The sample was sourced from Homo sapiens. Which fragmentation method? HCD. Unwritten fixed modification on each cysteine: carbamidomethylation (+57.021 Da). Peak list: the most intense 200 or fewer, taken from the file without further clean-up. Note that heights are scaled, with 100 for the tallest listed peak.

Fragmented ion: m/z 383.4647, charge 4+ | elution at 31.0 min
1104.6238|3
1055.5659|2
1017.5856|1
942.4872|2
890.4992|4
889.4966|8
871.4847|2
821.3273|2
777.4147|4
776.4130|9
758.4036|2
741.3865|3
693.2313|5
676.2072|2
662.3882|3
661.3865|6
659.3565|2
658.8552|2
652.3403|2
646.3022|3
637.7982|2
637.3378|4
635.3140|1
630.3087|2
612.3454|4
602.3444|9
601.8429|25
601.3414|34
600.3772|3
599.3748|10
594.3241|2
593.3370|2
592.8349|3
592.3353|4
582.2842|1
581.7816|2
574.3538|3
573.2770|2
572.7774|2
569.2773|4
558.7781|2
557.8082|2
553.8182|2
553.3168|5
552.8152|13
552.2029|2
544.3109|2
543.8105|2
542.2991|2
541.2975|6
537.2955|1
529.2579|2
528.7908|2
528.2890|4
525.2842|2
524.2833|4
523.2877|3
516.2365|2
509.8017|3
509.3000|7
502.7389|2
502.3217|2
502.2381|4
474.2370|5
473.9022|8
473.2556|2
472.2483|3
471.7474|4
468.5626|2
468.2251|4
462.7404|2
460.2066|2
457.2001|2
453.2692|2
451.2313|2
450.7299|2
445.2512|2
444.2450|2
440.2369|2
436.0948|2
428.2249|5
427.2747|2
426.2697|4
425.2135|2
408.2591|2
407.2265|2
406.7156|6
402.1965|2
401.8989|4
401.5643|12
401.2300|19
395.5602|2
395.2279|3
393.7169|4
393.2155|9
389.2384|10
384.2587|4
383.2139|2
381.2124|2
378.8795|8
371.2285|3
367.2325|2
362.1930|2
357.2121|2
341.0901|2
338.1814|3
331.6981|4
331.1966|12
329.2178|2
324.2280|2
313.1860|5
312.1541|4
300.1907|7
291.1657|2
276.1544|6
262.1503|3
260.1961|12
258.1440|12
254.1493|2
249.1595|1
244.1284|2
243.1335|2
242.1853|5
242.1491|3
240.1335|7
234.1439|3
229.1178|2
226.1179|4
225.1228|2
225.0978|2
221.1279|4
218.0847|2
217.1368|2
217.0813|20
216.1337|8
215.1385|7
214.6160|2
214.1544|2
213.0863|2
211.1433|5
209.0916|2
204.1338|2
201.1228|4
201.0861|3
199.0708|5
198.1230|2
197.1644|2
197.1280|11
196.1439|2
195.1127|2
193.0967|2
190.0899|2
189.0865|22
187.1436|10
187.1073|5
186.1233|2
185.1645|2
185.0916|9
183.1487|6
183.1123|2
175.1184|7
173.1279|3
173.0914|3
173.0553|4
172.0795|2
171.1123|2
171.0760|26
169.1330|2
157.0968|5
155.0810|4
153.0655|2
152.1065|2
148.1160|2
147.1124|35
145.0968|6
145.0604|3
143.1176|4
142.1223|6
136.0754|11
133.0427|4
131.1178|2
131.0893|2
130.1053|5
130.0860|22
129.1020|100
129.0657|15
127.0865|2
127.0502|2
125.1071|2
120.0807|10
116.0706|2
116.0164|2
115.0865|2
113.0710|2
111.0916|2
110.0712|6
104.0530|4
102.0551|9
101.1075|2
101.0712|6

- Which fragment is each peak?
  147.1124  y1
260.1961  y2
389.2384  y3
574.3538  y5
661.3865  y6
331.1966  y6++
776.4130  y7
889.4966  y8
445.2512  y8++
1017.5856  y9
509.3000  y9++
1104.6238  y10
552.8152  y10++
601.3414  y11++
401.2300  y11+++
658.8552  y12++
215.1385  b2
129.1020  y1-H2O
130.0860  y1-NH3
242.1853  y2-H2O
371.2285  y3-H2O
758.4036  y7-H2O
871.4847  y8-H2O
543.8105  y10-H2O++
592.3353  y11-H2O++
197.1280  b2-H2O
312.1541  b3-H2O
187.1436  a2
313.1860  int(PSK)
329.2178  int(SKL)
357.2121  int(KLD)
402.1965  int(SGKE)
426.2697  int(PSKL)
444.2450  int(SKLD)
541.2975  int(PSKLD)
101.1075  immonium K
102.0551  immonium E
130.1053  y1-H2O isotope
131.0893  y1-NH3 isotope
148.1160  y1 isotope
331.6981  y6++ isotope
401.5643  y11+++ isotope
401.8989  y11+++ 2nd isotope
427.2747  int(PSKL) isotope
509.8017  y9++ isotope
542.2991  int(PSKLD) isotope
544.3109  y10-H2O++ isotope
553.3168  y10++ isotope
553.8182  y10++ 2nd isotope
592.8349  y11-H2O++ isotope
593.3370  y11-H2O++ 2nd isotope
601.8429  y11++ isotope
602.3444  y11++ 2nd isotope
659.3565  y12++ isotope
662.3882  y6 isotope
777.4147  y7 isotope
890.4992  y8 isotope

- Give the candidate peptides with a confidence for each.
  LTDPSKLDSGKELK (0.99)

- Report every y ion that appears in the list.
  y1, y2, y3, y5, y6, y7, y8, y9, y10, y11 and y12.

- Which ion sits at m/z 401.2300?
  The ion y11+++ gives the peak at m/z 401.2300; it corresponds to the last 11 residues (PSKLDSGKELK), charge 3+.